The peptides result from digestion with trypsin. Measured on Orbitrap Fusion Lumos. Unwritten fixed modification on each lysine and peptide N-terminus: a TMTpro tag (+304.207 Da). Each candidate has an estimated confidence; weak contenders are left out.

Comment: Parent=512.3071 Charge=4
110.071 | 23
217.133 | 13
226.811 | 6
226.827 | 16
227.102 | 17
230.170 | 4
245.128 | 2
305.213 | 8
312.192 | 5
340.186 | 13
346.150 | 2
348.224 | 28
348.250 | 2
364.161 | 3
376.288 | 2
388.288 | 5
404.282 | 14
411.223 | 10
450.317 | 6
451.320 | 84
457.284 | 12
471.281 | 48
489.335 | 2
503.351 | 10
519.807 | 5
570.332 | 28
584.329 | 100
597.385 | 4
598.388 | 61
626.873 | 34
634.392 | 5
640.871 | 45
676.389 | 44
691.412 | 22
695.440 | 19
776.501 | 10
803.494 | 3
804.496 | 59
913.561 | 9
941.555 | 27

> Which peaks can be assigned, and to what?
y1 +K = 451.320, y2 +F = 598.388, y3 +P = 695.440, y3^2+ = 348.224, b1 +V = 404.282, b2 +V = 503.351, b3 +M = 634.392, b4 +G = 691.412, b5 +L = 804.496, b6 +H = 941.555, b6^2+ = 471.281, b7^2+ +P = 519.807, b8^2+ +E = 584.329, b9^2+ +I = 640.871, b10^2+ +A = 676.389, a1 = 376.288, a5 = 776.501, a6 = 913.561, internal PF-28 = 217.133, internal PE = 227.102, internal PF = 245.128, internal PEI = 340.186, internal HPE-18 = 346.150, internal HPE = 364.161, internal PEIA = 411.223, imm. H = 110.071, intact tag = 305.213

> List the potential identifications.
1) VVMGLHPEIAPFK (99%)

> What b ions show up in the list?
b1, b2, b3, b4, b5, b6, b7, b8, b9 and b10.

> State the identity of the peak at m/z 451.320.
You are looking at y1 at m/z 451.320, which corresponds to the last residue (K), charge 1+.

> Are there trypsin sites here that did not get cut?
There are none.

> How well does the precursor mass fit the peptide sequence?
By calculation the m/z is 512.3071, which means an error of 0.0 ppm.